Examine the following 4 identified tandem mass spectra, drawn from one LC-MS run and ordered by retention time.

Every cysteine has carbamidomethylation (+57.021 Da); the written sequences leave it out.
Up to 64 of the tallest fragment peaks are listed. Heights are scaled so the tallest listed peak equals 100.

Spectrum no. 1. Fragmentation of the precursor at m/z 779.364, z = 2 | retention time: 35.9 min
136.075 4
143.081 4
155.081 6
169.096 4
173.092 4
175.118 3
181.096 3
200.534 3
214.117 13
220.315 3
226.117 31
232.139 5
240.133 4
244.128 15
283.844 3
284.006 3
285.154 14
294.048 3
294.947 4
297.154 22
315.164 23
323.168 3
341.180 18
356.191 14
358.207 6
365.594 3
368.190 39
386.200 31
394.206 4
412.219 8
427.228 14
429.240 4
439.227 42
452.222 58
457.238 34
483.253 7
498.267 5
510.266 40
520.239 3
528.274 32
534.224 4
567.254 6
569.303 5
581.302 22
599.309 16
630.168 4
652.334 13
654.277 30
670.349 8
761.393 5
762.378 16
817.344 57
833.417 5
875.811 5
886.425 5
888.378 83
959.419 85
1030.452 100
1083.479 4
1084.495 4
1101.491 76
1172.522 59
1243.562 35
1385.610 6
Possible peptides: {"ATAAAAAAAAYSDGYGR": "99%"}
Calculated mass: 1556.7219 Da; Explained intensity: 86%; Backbone bonds with an ion: 14 of 16; Order taken from the database: A1-T2, G14-Y15
What each peak is: imm(Y) (136.075) | internal AA (143.081) | b2-H2O+ (155.081) | b2+ (173.092) | y1+ (175.118) | internal AAA (214.117) | b3-H2O+ (226.117) | y2+ (232.139) | b3+ (244.128) | internal AAAA (285.154) | b4-H2O+ (297.154) | b4+ (315.164) | a5+ (358.207) | b5-H2O+ (368.190) | b5+ (386.200) | a6+ (429.240) | b6-H2O+ (439.227) | y4+ (452.222) | b6+ (457.238) | b7-H2O+ (510.266) | b7+ (528.274) | y5+ (567.254) | b8-H2O+ (581.302) | b8+ (599.309) | b9-H2O+ (652.334) | y6+ (654.277) | b9+ (670.349) | y7+ (817.344) | b11-H2O+ (886.425) | y8+ (888.378) | y9+ (959.419) | y10+ (1030.452) | y11-H2O+ (1083.479) | y11+ (1101.491) | y12+ (1172.522) | y13+ (1243.562)

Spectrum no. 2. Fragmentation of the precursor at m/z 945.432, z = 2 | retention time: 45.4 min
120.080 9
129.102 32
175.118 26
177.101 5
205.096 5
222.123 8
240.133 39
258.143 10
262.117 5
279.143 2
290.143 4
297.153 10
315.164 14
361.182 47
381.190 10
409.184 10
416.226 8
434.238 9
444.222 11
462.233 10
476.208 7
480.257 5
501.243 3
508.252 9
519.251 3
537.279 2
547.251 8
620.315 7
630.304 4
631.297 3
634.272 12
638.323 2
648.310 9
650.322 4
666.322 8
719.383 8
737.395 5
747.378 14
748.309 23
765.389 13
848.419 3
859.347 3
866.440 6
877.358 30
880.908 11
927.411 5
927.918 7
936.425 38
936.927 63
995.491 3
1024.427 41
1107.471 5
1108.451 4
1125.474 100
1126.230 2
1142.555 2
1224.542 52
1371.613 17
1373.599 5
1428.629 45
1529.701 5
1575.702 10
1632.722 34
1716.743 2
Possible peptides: {"[Acetyl]-SKGFGFVTFENSADADR": "99%"}
Calculated mass: 1888.8592 Da; Explained intensity: 86%; Backbone bonds with an ion: 16 of 16; Order taken from the database: none
What each peak is: imm(F) (120.080) | y1+ (175.118) | internal GF-CO (177.101) | internal GF (205.096) | b2-H2O+ (240.133) | b2+ (258.143) | internal GFG (262.117) | y2+ (290.143) | b3-H2O+ (297.153) | b3+ (315.164) | y3+ (361.182) | internal GFGF (409.184) | a4+ (434.238) | b4-H2O+ (444.222) | b4+ (462.233) | y4+ (476.208) | b5-H2O+ (501.243) | b5+ (519.251) | y5+ (547.251) | y6+ (634.272) | a6+ (638.323) | b6-H2O+ (648.310) | b6+ (666.322) | a7+ (737.395) | b7-H2O+ (747.378) | y7+ (748.309) | b7+ (765.389) | b8-H2O+ (848.419) | y8-H2O+ (859.347) | b8+ (866.440) | y8+ (877.358) | y16++ (880.908) | precursor-H2O++ (936.425) | precursor-NH3++ (936.927) | b9-H2O+ (995.491) | y9+ (1024.427) | y10-H2O+ (1107.471) | y10-NH3+ (1108.451) | y10+ (1125.474) | b10+ (1142.555) | y11+ (1224.542) | y12+ (1371.613) | y13+ (1428.629) | b14+ (1529.701) | y14+ (1575.702) | y15+ (1632.722)

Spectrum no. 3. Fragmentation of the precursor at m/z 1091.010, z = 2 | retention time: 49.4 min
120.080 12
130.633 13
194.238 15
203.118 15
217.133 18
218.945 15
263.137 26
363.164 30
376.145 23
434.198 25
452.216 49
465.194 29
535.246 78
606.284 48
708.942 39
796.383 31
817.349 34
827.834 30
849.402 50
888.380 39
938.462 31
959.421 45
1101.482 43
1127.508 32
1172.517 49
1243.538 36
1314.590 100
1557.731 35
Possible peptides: {"[Gln->pyro-Glu]-QPATATAATAAAAAAAAYSDGYGR": "90%"}
Calculated mass: 2180.0134 Da; Explained intensity: 69%; Backbone bonds with an ion: 10 of 23; Order taken from the database: Q1-A5, T6-A7, A8-T9, Y18-R24
What each peak is: b4-H2O+ (363.164) | b5-H2O+ (434.198) | b5+ (452.216) | b6-H2O+ (535.246) | b7-H2O+ (606.284) | b9+ (796.383) | y7+ (817.349) | b10-H2O+ (849.402) | y8+ (888.380) | b11+ (938.462) | y9+ (959.421) | y11+ (1101.482) | y12+ (1172.517) | y14+ (1314.590) | y17+ (1557.731)

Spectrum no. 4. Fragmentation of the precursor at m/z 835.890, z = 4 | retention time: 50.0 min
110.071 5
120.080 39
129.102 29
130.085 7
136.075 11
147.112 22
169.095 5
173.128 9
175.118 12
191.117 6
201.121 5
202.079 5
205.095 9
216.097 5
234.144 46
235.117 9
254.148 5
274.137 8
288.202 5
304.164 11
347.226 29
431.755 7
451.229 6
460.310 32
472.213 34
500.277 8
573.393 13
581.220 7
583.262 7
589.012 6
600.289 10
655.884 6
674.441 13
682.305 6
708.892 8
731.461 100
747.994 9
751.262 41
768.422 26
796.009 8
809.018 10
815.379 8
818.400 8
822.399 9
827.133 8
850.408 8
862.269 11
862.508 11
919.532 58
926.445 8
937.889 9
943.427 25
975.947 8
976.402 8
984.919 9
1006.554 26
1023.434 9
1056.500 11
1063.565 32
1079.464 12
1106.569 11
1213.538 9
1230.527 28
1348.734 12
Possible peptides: {"[Acetyl]-CENCDCLQGFQLTHSLGGGTGSGMGTLLISK": "90%"}
Calculated mass: 3339.4992 Da; Explained intensity: 51%; Backbone bonds with an ion: 11 of 30; Order taken from the database: C1-T20
What each peak is: imm(H) (110.071) | imm(F) (120.080) | y1-H2O+ (129.102) | y1-NH3+ (130.085) | y1+ (147.112) | internal SL-CO (173.128) | internal SL (201.121) | internal GSG (202.079) | internal GF (205.095) | internal GGT (216.097) | y2+ (234.144) | y3+ (347.226) | y8++ (431.755) | y4+ (460.310) | y5+ (573.393) | y6+ (674.441) | y7+ (731.461) | y8+ (862.508) | y9+ (919.532) | y10+ (1006.554) | y11+ (1063.565)

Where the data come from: The sample is from Homo sapiens. Peptide fragmentation: HCD.